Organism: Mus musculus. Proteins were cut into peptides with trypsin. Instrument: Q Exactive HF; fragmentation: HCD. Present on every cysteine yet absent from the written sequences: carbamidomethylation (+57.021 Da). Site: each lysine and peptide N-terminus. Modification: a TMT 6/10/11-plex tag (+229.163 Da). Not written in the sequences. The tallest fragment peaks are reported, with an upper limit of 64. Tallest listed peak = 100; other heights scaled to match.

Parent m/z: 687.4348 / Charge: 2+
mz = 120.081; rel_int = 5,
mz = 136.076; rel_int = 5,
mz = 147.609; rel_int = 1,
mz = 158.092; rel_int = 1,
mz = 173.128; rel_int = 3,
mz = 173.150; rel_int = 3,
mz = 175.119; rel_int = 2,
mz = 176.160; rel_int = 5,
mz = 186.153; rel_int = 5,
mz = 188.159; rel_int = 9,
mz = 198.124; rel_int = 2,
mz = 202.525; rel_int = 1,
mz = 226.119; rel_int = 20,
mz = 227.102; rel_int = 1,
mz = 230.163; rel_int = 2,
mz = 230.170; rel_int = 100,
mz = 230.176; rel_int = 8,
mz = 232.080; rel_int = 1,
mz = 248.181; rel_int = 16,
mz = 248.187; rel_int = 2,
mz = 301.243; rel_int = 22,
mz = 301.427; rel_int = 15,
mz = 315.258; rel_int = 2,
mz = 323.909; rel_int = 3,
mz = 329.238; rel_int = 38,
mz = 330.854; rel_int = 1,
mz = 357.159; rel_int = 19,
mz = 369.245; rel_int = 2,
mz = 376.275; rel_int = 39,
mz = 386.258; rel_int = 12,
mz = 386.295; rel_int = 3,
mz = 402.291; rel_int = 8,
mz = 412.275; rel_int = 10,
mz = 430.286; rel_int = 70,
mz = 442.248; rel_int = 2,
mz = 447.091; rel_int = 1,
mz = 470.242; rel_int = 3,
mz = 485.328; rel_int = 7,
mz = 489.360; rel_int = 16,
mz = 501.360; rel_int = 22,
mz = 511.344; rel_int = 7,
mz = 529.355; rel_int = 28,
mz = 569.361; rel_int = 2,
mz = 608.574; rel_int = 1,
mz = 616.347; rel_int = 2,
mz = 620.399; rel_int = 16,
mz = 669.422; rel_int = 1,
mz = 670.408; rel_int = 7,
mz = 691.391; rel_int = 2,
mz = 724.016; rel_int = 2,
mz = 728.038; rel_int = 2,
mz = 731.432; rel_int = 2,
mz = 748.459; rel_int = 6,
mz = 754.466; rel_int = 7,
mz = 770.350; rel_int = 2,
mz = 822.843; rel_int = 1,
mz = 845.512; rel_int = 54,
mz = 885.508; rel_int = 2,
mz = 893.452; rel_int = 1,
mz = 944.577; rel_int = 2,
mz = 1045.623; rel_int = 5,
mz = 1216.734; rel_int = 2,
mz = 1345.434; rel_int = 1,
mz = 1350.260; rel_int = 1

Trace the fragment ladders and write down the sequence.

With m/z 687.4348 and charge 2+, the precursor has a neutral mass of 1372.855 Da.

y series, C-terminal end first, starting from the mass of water plus a proton (19.018):
y1 376.275: +357.257 = K(+229.16)
y2 489.360: +113.085 = L/I
y3 620.399: +131.039 = M
y4 748.459: +128.060 = Q
y5 845.512: +97.053 = P
y6 944.577: +99.065 = V
y7 1045.623: +101.046 = T
Delta mass, final y ion to intact peptide (MH+): 328.24 = V with the terminal +229.16

Here is the b series, read from the N-terminus and starting from a proton (1.007):
b1 329.238: +328.231 = V with the terminal +229.16
b2 430.286: +101.048 = T
b3 529.355: +99.069 = V
b5 754.466: +225.111 = a mass that would fit P + Q
b6 885.508: +131.042 = M
Last b ion to MH+ minus water: 470.34 = a mass that would fit K(+229.16) + L/I

Matched peptide: VTVPQMIK. Calculated mass: 1372.852 Da. These steps cannot tell L from I.

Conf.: 99%
Ion assignments: {"230.170": "cleaved tag", "430.286": "b2", "845.512": "y5", "376.275": "y1", "329.238": "b1", "529.355": "b3", "501.360": "a3", "301.243": "a1", "226.119": "int PQ", "357.159": "int PQM", "489.360": "y2", "620.399": "y3", "412.275": "b2-H2O", "402.291": "a2", "511.344": "b3-H2O", "754.466": "b5", "748.459": "y4", "1045.623": "y7", "470.242": "int PQMI", "731.432": "y4-NH3", "944.577": "y6", "198.124": "int PQ-CO", "885.508": "b6"}